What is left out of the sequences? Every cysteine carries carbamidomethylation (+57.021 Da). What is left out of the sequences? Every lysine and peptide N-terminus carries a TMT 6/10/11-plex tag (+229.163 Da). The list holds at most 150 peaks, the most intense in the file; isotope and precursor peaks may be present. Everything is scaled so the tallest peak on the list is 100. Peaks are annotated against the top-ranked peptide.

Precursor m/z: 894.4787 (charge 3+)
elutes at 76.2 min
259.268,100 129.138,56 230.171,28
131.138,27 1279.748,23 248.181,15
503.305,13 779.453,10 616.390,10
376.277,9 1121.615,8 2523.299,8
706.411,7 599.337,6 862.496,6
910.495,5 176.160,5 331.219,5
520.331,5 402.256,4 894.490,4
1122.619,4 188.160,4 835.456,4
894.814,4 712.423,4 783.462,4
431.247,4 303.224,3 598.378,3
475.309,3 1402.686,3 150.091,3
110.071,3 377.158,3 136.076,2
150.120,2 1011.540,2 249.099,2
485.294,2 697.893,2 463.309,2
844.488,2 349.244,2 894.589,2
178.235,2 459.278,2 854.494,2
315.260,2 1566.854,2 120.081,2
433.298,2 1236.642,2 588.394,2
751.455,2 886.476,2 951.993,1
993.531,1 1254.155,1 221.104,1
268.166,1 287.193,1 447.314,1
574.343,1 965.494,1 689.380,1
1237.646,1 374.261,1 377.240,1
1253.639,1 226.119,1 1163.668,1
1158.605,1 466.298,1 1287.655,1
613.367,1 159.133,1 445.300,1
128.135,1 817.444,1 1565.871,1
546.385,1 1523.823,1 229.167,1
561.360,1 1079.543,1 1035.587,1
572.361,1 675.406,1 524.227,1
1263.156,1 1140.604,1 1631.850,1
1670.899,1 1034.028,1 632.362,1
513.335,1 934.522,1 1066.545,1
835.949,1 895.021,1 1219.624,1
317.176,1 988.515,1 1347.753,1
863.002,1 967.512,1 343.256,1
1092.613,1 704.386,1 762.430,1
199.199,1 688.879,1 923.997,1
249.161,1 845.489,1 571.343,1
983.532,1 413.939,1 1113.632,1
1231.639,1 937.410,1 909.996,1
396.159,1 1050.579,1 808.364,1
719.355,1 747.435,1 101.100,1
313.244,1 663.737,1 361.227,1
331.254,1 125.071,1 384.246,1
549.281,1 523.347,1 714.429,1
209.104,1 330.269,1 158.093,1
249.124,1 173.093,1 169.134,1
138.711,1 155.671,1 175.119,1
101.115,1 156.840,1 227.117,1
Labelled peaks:
y1: 376.277
y2: 463.309
y3: 520.331
y4: 706.411
y5: 835.456
y7: 1279.748
y8++: 697.893
y9: 1523.823
y10: 1670.899
y11++: 886.476
y12++: 951.993
b1: 331.219
b2: 402.256
b3: 503.305
b4: 616.390
b5: 779.453
b6: 910.495
b7: 1011.540
b8: 1158.605
b9: 1287.655
b10: 1402.686
b12++: 923.997
b13++: 988.515
y2-H2O: 445.300
y4-NH3: 689.380
y5-H2O: 817.444
y8-H2O++: 688.879
b2-H2O: 384.246
b3-H2O: 485.294
b4-H2O: 598.378
b7-H2O: 993.531
a1: 303.224
a2: 374.261
a3: 475.309
a4: 588.394
a5: 751.455
internal YMT: 396.159
internal SKE: 574.343
imm F: 120.081
imm Y: 136.076
intact tag: 230.171
reporter: 128.135
reporter: 129.138
reporter: 131.138
Candidates, best first: {"TATIYMTFEN[Deamidated]SKEWGSK": "99%"}
Chemical formula: C113[13C]12H192N23[15N]3O36S | Share of listed intensity explained: 49% | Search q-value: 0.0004 | Protein match: Spore coat protein GerQ (gerQ, P39620) | Location: 110-126 | Neutral mass: 2680.414 Da

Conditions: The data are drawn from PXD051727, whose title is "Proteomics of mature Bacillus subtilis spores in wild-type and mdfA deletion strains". Organism: Bacillus subtilis PY79. Sample details: strain: PY79; material: mature spores; extract: high pH reversed-phase peptide fraction; fraction: 7. Protein digestion was performed with trypsin. The mass spectrometer used for acquisition was Orbitrap Fusion.